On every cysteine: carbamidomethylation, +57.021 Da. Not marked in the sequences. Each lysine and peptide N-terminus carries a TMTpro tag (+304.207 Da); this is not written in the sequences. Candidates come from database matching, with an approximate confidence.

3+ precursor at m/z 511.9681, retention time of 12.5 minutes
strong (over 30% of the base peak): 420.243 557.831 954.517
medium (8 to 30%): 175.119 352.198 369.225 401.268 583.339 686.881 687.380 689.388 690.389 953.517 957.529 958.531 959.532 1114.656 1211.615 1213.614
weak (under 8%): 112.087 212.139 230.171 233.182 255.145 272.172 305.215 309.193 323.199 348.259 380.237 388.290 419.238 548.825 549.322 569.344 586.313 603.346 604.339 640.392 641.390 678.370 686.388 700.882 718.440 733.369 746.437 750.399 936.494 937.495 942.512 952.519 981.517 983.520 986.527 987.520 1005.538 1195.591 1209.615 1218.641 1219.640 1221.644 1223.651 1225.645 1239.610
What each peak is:
175.119 → y1+
272.172 → y2+
369.225 → y3+
401.268 → y4++
1114.656 → y7+
557.831 → y7++
420.243 → b1+
733.369 → b4+
583.339 → b5++
255.145 → y2-NH3+
352.198 → y3-NH3+
548.825 → y7-H2O++
549.322 → y7-NH3++
586.313 → b3-H2O+
746.437 → internal PSEK
112.087 → immonium R-NH3
305.215 → whole tag
What it could be:
1) DPSEKPPR (prob. 0.99)
Calculated mass: 1532.8808 Da
Bonds covered: 5 of 7
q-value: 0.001
Protein's organism: Homo sapiens
Stretches of unproven order: P2-E4

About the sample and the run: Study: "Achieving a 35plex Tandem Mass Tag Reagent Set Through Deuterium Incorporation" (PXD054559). Sampled organism(s): Homo sapiens. Digestion: trypsin. MS/MS fragmentation: HCD.